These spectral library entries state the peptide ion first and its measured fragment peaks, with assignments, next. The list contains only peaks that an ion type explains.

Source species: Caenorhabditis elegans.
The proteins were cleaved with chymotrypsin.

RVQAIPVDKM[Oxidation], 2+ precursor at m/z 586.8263
166.053	188 [y1+]
169.133	68 [int PV-CO]
197.129	60 [int PV]
200.140	19 [int VQ-CO]
228.135	111 [int VQ]
230.150	85 [y2-CH4SO+]
244.130	277 [int DK]
294.149	196 [y2+]
299.172	183 [int VQA]
312.156	155 [int PVD]
345.178	69 [y3-CH4SO+]
384.236	33 [b3+]
391.165	30 [y3-H2O+]
409.176	143 [y3+]
427.278	68 [a4+]
438.247	63 [b4-NH3+]
440.251	146 [int PVDK]
455.273	264 [b4+]
540.363	492 [a5+]
541.299	117 [y5-CH4SO+]
551.331	82 [b5-NH3+]
568.358	1000 [b5+]
605.298	212 [y5+]
665.411	56 [b6+]
736.484	477 [a7+]
747.453	24 [b7-NH3+]
764.479	372 [b7+]
862.480	71 [b8-NH3+]
879.506	805 [b8+]
1007.600	141 [b9+]
Posterior probability: 99%

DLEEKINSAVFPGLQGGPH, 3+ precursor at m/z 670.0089
156.077	90 [y1+]
200.139	76 [int IN-CO]
201.123	297 [a2+]
212.103	50 [int GGP]
228.134	100 [int IN]
235.119	76 [y2-H2O+]
242.150	43 [int LQ]
253.129	124 [y2+]
258.145	62 [int EK]
268.166	64 [int PGL]
310.151	62 [y3+]
358.161	45 [b3+]
367.173	243 [y4+]
372.189	41 [int NSAV]
487.202	43 [b4+]
495.231	53 [y5+]
510.268	42 [int PGLQGG]
608.317	107 [y6+]
615.302	61 [b5+]
665.337	273 [y7+]
728.383	49 [b6+]
762.390	1000 [y8+]
842.426	43 [b7+]
909.460	78 [y9+]
929.454	43 [b8+]
982.481	62 [b9-H2O+]
1000.489	68 [b9+]
Posterior probability: 99%

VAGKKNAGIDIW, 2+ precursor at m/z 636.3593
143.118	259 [a2+]
159.092	114 [immonium W]
171.113	199 [b2+]
205.097	382 [y1+]
257.161	54 [int AGK]
318.181	110 [y2+]
342.203	93 [int IDI]
357.178	40 [int AGID]
484.323	45 [b5+]
534.316	43 [b11++]
598.368	40 [b6+]
652.380	37 [b7-NH3+]
669.404	139 [b7+]
726.424	67 [b8+]
839.510	124 [b9+]
937.507	76 [b10-NH3+]
954.537	1000 [b10+]
1039.625	233 [a11+]
1067.618	66 [b11+]
Posterior probability: 99%

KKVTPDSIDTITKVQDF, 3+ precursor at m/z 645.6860
166.086	573 [y1+]
257.198	137 [b2+]
281.114	178 [y2+]
300.120	226 [int PDS]
311.208	171 [int KVT-H2O]
329.220	116 [int KVT]
338.255	112 [b3-H2O+]
369.711	128 [b7-H2O++]
391.163	213 [y3-H2O+]
409.174	207 [y3+]
413.204	140 [int VTPD]
431.215	160 [int DTIT]
457.315	279 [b4+]
528.230	176 [int PDSID]
619.310	115 [y5-NH3+]
629.282	144 [int PDSIDT]
636.336	188 [y5+]
669.394	143 [b6+]
737.385	1000 [y6+]
756.427	490 [b7+]
850.466	211 [y7+]
869.514	192 [b8+]
984.537	276 [b9+]
1048.530	127 [y9-H2O+]
1066.544	237 [y9+]
1085.587	295 [b10+]
Posterior probability: 99%

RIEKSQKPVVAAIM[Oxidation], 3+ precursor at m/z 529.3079
166.054	1000 [y1+]
169.134	216 [int PV-CO]
171.113	71 [int VA]
197.129	271 [int PV]
215.140	92 [y2-CH4SO+]
242.150	57 [int VAA]
279.137	291 [y2+]
296.197	96 [int PVV]
367.234	79 [int PVVA]
399.236	66 [b3+]
438.273	50 [int PVVAA]
714.425	41 [a6+]
742.421	128 [b6+]
870.516	447 [b7+]
967.570	52 [b8+]
1038.637	85 [a9+]
1066.638	221 [b9+]
1165.705	171 [b10+]
1208.747	62 [a11+]
1236.742	203 [b11+]
1279.785	170 [a12+]
1290.760	45 [b12-NH3+]
1307.781	497 [b12+]
1420.861	60 [b13+]
Posterior probability: 99%

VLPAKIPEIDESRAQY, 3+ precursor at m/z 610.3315
169.097	87 [int PA]
182.081	40 [y1+]
185.165	313 [a2+]
199.108	26 [int PE-CO]
200.139	104 [int AK]
213.160	91 [b2+]
227.103	44 [int PE]
242.187	15 [int KI]
292.130	14 [y2-H2O+]
297.192	202 [int PAK]
313.224	43 [int AKI]
340.187	32 [int IPE]
410.277	343 [int LPAK]
455.214	20 [int PEID]
537.280	14 [y4+]
607.285	16 [y5-NH3+]
624.311	128 [y5+]
636.373	108 [int PAKIPE]
735.342	17 [y6-H2O+]
753.353	167 [y6+]
760.388	15 [y13++]
851.355	30 [y7-NH3+]
868.380	270 [y7+]
981.463	117 [y8+]
1110.507	42 [y9+]
1189.549	21 [y10-H2O+]
1207.559	1000 [y10+]
1320.643	86 [y11+]
1448.727	19 [y12+]
Posterior probability: 99%